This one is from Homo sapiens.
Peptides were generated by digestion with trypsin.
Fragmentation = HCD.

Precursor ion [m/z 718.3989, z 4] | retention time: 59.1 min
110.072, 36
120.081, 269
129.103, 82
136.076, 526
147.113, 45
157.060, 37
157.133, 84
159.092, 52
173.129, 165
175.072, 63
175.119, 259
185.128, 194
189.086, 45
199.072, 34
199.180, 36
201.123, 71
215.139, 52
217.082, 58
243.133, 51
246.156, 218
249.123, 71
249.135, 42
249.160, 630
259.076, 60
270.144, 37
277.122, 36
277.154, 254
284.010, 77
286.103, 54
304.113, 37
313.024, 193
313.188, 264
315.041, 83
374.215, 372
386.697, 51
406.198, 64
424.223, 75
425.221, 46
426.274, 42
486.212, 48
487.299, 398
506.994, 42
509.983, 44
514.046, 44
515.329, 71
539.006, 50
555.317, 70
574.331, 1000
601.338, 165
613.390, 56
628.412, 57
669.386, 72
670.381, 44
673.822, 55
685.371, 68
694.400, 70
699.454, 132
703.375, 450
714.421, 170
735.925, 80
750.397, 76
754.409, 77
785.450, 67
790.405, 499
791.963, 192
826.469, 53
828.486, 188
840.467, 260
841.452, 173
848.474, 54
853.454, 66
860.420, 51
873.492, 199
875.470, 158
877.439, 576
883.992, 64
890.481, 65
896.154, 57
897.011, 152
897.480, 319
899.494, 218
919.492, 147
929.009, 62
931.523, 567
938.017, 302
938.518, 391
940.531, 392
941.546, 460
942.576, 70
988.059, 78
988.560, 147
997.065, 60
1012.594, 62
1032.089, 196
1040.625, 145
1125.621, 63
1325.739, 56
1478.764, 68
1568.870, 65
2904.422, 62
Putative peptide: LAQLELENKELRELLSISSESLQAR with an M+1 precursor - 90%
Chemical formula: C123H213N35O43; Intensity explained: 48%; Bond coverage: 16 of 24; Species: Homo sapiens; Observed mass: 2869.566 Da (M+1 peak)
Annotated peaks: 157.060 int(SS-H2O), 157.133 a2, 173.129 int(LS-CO), 175.072 int(SS), 175.119 y1, 185.128 b2, 189.086 int(SE-CO), 199.072 int(SE-H2O), 201.123 int(LS), 215.139 int(LE-CO), 217.082 int(SE), 243.133 int(LE), 246.156 y2, 286.103 int(SSE-H2O), 304.113 int(SSE), 313.188 b3, 374.215 y3, 386.697 y7-H2O(2+), 426.274 b4, 487.299 y4, 555.317 b5, 574.331 y5, 685.371 y6-H2O, 703.375 y6, 790.405 y7, 840.467 b14(2+), 860.420 y8-NH3, 875.470 b23(3+), 877.439 y8, 897.011 b15(2+), 919.492 y24(3+), 931.523 b16-H2O(2+), 940.531 b16(2+), 988.059 b17-H2O(2+), 988.560 b17-NH3(2+), 997.065 b17(2+)